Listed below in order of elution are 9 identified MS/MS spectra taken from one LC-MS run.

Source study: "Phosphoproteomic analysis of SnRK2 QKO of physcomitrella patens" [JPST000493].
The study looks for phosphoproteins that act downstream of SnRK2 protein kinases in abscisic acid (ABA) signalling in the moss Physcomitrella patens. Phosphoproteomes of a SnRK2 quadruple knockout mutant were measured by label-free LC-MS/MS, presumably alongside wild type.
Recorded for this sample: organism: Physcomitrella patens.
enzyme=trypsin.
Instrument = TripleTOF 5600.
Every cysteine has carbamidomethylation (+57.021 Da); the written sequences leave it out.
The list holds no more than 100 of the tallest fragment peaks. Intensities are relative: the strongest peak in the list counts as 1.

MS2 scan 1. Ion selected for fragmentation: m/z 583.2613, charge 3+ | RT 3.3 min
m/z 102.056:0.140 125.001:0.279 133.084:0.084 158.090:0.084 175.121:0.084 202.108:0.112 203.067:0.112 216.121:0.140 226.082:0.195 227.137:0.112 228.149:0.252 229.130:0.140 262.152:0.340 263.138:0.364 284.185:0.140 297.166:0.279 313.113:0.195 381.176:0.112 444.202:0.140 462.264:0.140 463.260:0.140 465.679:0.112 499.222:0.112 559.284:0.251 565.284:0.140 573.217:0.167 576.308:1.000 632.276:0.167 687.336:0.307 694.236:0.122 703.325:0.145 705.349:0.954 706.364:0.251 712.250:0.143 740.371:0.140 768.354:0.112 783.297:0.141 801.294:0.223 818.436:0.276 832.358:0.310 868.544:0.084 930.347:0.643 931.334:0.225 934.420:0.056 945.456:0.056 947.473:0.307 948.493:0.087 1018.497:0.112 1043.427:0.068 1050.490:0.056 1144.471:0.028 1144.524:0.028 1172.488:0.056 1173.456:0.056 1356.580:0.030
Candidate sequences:
1. RAS(ph)M(ox)TSAEIENSLSR [secure, 98%]
Elemental formula: C65H115N22O30PS | Monoisotopic mass: 1746.7608 Da | Backbone bonds with an ion: 9 of 14 | Precursor neutral mass: 1746.762 Da | Residues whose order the peaks leave open: R1-A2, S3-S6, S12-L13
Peak identities: imm E = 102.06, y_1-17 = 158.09, y_1 = 175.12, b_2 = 228.15, y_2 = 262.15, b_3-98 = 297.17, b_5-18^2+ = 313.11, b_4-98 = 444.20, y_4 = 462.26, b_8^2+ = 465.68, y_5-17 = 559.28, y_5 = 576.31, b_6-98 = 632.28, y_6-18 = 687.34, b_7-98 = 703.33, y_6 = 705.35, b_6-18 = 712.25, b_7-18 = 783.30, b_7 = 801.29, y_7 = 818.44, b_8-98 = 832.36, b_8 = 930.35, b_9-98 = 945.46, y_8 = 947.47, y_9 = 1018.50, b_9 = 1043.43, a_10 = 1144.47, b_10 = 1172.49

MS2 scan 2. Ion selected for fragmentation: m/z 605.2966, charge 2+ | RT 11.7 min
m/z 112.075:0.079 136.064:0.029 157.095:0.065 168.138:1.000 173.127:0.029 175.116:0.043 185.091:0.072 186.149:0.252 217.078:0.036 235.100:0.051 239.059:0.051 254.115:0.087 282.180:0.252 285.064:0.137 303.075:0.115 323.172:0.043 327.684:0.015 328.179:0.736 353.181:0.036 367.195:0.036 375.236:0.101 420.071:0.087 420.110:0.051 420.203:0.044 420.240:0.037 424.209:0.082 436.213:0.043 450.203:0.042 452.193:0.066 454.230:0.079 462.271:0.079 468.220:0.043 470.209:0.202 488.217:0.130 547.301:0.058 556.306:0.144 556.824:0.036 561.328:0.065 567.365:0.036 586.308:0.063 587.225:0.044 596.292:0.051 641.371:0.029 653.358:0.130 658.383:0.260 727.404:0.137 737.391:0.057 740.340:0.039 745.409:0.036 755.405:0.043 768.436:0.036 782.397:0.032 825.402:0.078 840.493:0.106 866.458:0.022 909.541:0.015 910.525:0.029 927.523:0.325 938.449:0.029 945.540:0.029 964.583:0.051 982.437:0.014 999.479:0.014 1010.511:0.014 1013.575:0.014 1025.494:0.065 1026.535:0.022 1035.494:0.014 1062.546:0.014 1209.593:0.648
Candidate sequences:
1. SPSIS(ph)PSVSLR [probable, 95%]
Elemental formula: C48H85N14O20P | Monoisotopic mass: 1208.5802 Da | Backbone bonds with an ion: 7 of 10 | Precursor neutral mass: 1208.579 Da | Residues whose order the peaks leave open: S1-P2, S7-V8, S9-L10
Peak identities: a_2 = 157.10, y_1 = 175.12, b_2 = 185.09, b_3-18 = 254.12, b_4-18 = 367.20, y_3 = 375.24, b_5-98 = 454.23, prec-98^2+ = 556.31, y_5 = 561.33, prec-18^2+ = 596.29, y_6-17 = 641.37, y_6 = 658.38, y_7-98 = 727.40, b_8-98 = 737.39, y_7 = 825.40, y_8-98 = 840.49, y_9-98 = 927.52, y_8 = 938.45, y_9 = 1025.49, b_10 = 1035.49

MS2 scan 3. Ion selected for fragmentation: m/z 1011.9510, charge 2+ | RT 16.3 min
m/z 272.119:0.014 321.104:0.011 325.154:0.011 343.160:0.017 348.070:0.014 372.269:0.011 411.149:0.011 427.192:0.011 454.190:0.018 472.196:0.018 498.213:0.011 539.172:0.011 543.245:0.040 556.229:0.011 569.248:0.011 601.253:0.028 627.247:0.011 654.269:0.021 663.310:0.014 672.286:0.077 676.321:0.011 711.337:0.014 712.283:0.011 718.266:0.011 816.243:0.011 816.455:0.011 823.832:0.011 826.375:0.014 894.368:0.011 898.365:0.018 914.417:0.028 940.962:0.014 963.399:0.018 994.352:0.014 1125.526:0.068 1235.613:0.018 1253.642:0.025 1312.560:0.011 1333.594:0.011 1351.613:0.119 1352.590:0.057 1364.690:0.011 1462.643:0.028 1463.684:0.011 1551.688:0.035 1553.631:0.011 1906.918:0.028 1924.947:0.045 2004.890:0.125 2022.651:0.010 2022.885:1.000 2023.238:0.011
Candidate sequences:
1. EAAAEAEPEPTTDATS(ph)PKK [probable, 85%]
2. EAAAEAEPEPTTDAT(ph)SPKK [outside chance, 15%]
Elemental formula: C81H132N21O37P | Monoisotopic mass: 2021.8831 Da | Backbone bonds with an ion: 8 of 18 | Precursor neutral mass: 2021.887 Da | Residues whose order the peaks leave open: E1-A3, P8-E9, P10-T12, A14-K19
Peak identities (best match): b_3 = 272.12, b_4-18 = 325.15, b_4 = 343.16, b_5-18 = 454.19, b_5 = 472.20, b_6 = 543.25, b_7-18 = 654.27, b_7 = 672.29, y_12^2+ = 676.32, y_6 = 711.34, y_7 = 826.38, b_9 = 898.37, y_10 = 1125.53, y_12-98 = 1253.64, b_13 = 1312.56, y_12-18 = 1333.59, y_12 = 1351.61, y_13-18 = 1462.64, y_14 = 1551.69, b_16-98 = 1553.63, prec = 2022.89

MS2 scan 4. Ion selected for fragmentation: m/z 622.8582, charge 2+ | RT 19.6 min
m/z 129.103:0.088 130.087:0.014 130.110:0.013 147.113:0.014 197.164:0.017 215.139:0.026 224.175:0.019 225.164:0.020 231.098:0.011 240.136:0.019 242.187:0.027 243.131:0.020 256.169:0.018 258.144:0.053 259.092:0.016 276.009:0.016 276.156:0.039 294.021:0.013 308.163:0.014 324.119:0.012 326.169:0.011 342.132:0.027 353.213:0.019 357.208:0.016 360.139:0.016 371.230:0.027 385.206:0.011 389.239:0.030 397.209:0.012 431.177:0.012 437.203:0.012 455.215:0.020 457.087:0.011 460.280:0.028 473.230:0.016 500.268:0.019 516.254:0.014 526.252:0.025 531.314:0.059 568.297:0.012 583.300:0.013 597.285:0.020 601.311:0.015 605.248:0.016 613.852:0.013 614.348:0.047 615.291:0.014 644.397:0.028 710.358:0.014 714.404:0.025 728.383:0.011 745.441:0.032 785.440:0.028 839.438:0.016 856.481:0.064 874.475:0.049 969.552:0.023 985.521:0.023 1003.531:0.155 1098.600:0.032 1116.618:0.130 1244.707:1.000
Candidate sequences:
1. KLEETIAALEK [secure, 99%]
Elemental formula: C55H97N13O19 | Monoisotopic mass: 1243.7024 Da | Backbone bonds with an ion: 10 of 10 | Precursor neutral mass: 1243.702 Da | Residues whose order the peaks leave open: none
Peak identities: y_1-18 = 129.10, y_1-17 = 130.09, y_1 = 147.11, b_2-18 = 224.18, b_2 = 242.19, y_2-18 = 258.14, y_2 = 276.16, internal EET-18 = 342.13, b_3-18 = 353.21, internal EET = 360.14, b_3 = 371.23, internal AALE = 385.21, y_3 = 389.24, y_4 = 460.28, b_4 = 500.27, y_5 = 531.31, b_5-18 = 583.30, b_5 = 601.31, prec-18^2+ = 613.85, prec-17^2+ = 614.35, y_6 = 644.40, b_6 = 714.40, y_7 = 745.44, b_7 = 785.44, b_8-17 = 839.44, b_8 = 856.48, y_8 = 874.48, b_9 = 969.55, y_9-18 = 985.52, y_9 = 1003.53, b_10 = 1098.60, y_10 = 1116.62, prec = 1244.71

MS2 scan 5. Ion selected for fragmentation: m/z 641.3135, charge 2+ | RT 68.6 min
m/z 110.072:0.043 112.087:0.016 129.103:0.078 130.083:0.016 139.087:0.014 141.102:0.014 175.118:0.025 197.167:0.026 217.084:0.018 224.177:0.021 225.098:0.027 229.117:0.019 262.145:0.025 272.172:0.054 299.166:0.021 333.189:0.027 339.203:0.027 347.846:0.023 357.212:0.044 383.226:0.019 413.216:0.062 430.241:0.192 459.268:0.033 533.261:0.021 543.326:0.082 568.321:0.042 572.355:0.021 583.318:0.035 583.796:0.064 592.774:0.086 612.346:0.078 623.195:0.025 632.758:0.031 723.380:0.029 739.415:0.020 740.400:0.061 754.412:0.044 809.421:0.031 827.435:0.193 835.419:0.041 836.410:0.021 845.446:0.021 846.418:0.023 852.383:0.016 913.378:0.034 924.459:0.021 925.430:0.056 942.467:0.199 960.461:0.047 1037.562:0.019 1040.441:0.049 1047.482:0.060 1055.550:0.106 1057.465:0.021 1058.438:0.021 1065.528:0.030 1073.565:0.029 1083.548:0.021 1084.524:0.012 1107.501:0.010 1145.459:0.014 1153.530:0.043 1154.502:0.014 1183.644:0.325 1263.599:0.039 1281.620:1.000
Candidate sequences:
1. KLDSQS(ph)LPASR [secure, 98%]
Elemental formula: C50H89N16O21P | Monoisotopic mass: 1280.6126 Da | Backbone bonds with an ion: 7 of 10 | Precursor neutral mass: 1280.612 Da | Residues whose order the peaks leave open: S4-S6, A9-S10
Peak identities: imm R-17 = 112.09, y_1 = 175.12, b_2-18 = 224.18, y_3 = 333.19, b_3-18 = 339.20, b_3 = 357.21, y_4-17 = 413.22, y_4 = 430.24, y_5 = 543.33, y_6-98 = 612.35, y_7-98 = 740.40, b_7-98 = 754.41, y_8-98 = 827.44, b_7 = 852.38, y_8 = 925.43, y_9-98 = 942.47, y_9 = 1040.44, y_10-98 = 1055.55, b_10 = 1107.50, y_10 = 1153.53, prec = 1281.62

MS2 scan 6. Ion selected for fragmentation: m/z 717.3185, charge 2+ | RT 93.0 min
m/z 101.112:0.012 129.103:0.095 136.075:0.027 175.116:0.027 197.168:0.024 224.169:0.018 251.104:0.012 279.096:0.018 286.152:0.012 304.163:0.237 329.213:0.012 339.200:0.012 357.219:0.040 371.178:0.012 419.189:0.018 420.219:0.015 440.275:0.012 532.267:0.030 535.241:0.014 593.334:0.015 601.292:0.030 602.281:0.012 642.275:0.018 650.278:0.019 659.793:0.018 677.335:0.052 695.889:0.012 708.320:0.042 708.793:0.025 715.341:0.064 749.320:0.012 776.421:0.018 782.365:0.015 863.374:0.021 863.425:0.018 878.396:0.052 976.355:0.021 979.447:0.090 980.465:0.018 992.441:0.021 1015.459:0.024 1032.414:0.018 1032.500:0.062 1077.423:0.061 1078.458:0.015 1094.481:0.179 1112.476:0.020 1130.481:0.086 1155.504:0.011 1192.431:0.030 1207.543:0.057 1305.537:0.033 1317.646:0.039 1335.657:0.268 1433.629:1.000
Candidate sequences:
1. KIDTYNS(ph)LDER [secure, 99%]
Elemental formula: C57H93N16O25P | Monoisotopic mass: 1432.6235 Da | Backbone bonds with an ion: 7 of 10 | Precursor neutral mass: 1432.622 Da | Residues whose order the peaks leave open: T4-S7
Peak identities: imm Y = 136.08, y_1 = 175.12, y_2-18 = 286.15, y_2 = 304.16, a_3 = 329.21, b_3-18 = 339.20, b_3 = 357.22, y_3 = 419.19, y_4 = 532.27, y_5-98 = 601.29, prec-18^2+ = 708.32, prec-17^2+ = 708.79, y_6-98 = 715.34, y_7-98 = 878.40, y_8-98 = 979.45, b_8 = 1015.46, b_9-98 = 1032.50, y_8 = 1077.42, y_9-98 = 1094.48, b_9-18 = 1112.48, b_9 = 1130.48, y_9 = 1192.43, y_10-98 = 1207.54, y_10 = 1305.54, prec = 1433.63

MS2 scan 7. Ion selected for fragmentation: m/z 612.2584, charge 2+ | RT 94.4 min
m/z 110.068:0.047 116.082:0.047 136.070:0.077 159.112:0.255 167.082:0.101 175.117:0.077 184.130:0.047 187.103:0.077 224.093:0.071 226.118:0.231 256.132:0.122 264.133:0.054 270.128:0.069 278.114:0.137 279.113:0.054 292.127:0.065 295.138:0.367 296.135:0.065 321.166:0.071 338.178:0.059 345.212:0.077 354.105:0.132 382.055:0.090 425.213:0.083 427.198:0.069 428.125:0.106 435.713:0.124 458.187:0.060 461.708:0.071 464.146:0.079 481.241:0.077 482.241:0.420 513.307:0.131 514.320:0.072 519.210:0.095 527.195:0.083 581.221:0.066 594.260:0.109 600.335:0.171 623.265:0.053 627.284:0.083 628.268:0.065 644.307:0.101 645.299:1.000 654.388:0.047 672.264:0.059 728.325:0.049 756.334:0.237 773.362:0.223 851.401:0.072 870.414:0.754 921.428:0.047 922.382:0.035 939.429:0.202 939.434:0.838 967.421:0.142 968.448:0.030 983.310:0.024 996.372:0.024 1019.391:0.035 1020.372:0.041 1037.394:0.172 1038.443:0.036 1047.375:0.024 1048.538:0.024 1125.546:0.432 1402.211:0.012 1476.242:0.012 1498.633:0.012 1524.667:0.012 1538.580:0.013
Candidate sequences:
1. SVS(ph)PQYGSYR [secure, 99%]
Elemental formula: C50H75N14O20P | Monoisotopic mass: 1222.5020 Da | Backbone bonds with an ion: 8 of 9 | Precursor neutral mass: 1222.502 Da | Residues whose order the peaks leave open: S1-V2
Peak identities: a_2 = 159.11, y_1 = 175.12, internal PQ = 226.12, b_3-98 = 256.13, internal QY-28 = 264.13, internal QY = 292.13, y_2 = 338.18, b_3 = 354.11, y_3 = 425.21, y_7-17^2+ = 427.20, y_7^2+ = 435.71, b_5-98 = 481.24, y_4 = 482.24, y_8^2+ = 519.21, y_5-18 = 627.28, y_5-17 = 628.27, b_6-98 = 644.31, y_5 = 645.30, y_6-17 = 756.33, y_6 = 773.36, y_7 = 870.41, y_8-98 = 939.43, y_8-18 = 1019.39, y_8-17 = 1020.37, y_8 = 1037.39

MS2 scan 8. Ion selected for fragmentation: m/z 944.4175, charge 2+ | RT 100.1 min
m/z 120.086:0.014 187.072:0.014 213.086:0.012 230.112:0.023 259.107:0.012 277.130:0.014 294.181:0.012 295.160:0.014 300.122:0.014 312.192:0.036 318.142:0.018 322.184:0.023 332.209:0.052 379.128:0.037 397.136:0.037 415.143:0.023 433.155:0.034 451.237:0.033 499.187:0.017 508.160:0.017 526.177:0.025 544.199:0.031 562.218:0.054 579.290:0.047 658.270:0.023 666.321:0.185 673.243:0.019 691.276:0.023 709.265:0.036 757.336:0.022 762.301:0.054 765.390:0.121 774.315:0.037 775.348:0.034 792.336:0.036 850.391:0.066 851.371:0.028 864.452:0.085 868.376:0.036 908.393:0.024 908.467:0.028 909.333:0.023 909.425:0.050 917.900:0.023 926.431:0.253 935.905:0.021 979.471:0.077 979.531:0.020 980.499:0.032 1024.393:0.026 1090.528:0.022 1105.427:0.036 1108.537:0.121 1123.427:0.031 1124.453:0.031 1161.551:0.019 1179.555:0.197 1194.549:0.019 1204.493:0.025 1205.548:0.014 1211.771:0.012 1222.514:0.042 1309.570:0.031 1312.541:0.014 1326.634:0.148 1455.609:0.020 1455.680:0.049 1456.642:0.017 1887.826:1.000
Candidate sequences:
1. EDSTEFAEDVVSQEFR [secure, 99%]
Elemental formula: C80H118N20O33 | Monoisotopic mass: 1886.8170 Da | Backbone bonds with an ion: 11 of 15 | Precursor neutral mass: 1886.820 Da | Residues whose order the peaks leave open: E1-T4, F15-R16
Peak identities: y_2 = 322.18, b_4-18 = 415.14, b_4 = 433.16, y_3 = 451.24, b_5-18 = 544.20, y_4 = 579.29, y_5 = 666.32, b_6 = 709.27, b_7-18 = 762.30, y_6 = 765.39, y_7 = 864.45, b_8 = 909.33, prec-17^2+ = 935.91, y_8 = 979.47, b_9 = 1024.39, y_9-18 = 1090.53, b_10-18 = 1105.43, y_9 = 1108.54, b_10 = 1123.43, y_10-18 = 1161.55, y_10 = 1179.56, b_11-18 = 1204.49, b_11 = 1222.51, y_11 = 1326.63, y_12 = 1455.68, prec = 1887.83

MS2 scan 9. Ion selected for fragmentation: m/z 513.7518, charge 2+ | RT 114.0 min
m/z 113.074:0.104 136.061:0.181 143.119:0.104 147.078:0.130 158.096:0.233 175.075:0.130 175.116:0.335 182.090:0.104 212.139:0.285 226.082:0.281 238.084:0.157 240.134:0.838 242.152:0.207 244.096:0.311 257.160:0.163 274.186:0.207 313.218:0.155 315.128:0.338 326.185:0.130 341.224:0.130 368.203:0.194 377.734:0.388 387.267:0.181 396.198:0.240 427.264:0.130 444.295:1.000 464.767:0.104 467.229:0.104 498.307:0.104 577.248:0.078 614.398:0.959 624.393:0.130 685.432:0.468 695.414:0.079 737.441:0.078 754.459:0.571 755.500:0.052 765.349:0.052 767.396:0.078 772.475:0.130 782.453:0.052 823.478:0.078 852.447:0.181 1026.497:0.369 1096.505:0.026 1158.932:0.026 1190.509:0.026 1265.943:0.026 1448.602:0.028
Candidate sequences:
1. SSS(ph)AVAGLVR [probable, 90%]
Elemental formula: C39H72N13O17P | Monoisotopic mass: 1025.4907 Da | Backbone bonds with an ion: 7 of 9 | Precursor neutral mass: 1025.489 Da | Residues whose order the peaks leave open: V5-A6
Peak identities: a_2 = 147.08, y_1 = 175.12, b_3-98 = 244.10, y_2-17 = 257.16, y_2 = 274.19, b_4-98 = 315.13, y_8-98^2+ = 377.73, y_3 = 387.27, y_4-17 = 427.26, y_4 = 444.30, prec-98^2+ = 464.77, y_5-17 = 498.31, y_6 = 614.40, y_7 = 685.43, y_8-98 = 754.46, y_8 = 852.45, prec = 1026.50